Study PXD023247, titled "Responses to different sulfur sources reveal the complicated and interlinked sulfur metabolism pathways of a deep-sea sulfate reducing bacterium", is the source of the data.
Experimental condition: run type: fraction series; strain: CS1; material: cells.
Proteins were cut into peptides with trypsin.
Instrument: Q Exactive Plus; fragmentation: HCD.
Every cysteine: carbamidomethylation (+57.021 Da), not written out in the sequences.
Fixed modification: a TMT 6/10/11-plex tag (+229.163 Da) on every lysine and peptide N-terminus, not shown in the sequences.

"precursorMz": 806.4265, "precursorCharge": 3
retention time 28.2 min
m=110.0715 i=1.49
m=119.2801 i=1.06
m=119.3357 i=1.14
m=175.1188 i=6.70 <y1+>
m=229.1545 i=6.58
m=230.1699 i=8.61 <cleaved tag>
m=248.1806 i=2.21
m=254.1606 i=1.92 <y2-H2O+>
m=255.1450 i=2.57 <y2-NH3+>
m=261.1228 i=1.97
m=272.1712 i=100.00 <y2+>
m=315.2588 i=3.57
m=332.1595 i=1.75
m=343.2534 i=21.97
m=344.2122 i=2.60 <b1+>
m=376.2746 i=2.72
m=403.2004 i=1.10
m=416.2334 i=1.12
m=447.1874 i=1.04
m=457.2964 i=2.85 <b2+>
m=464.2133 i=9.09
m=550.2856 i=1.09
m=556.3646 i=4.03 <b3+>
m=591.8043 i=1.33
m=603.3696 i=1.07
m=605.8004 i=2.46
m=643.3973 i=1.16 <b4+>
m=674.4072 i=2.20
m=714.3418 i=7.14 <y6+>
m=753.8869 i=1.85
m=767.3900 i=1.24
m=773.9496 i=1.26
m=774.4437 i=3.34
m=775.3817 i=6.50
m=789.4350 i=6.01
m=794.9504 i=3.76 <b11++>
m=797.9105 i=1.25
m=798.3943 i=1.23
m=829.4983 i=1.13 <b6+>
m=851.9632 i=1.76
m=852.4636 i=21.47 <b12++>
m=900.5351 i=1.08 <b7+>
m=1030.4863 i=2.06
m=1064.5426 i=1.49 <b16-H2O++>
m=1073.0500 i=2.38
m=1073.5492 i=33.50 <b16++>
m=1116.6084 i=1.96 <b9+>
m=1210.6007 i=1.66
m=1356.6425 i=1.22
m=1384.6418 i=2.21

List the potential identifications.
NLVSSVATDKDDPTEDPR
Match probability: 99%

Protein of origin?
Arylsulfatase (E8L03_07195, A0ABX6NDT6), residues 181 to 198; it is shared, with other genes numbering 1.

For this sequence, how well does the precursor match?
We calculate m/z 806.4235, so the error is +3.7 ppm.

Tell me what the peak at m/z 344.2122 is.
m/z 344.2122 = b1+; the first residue (N), charge 1+.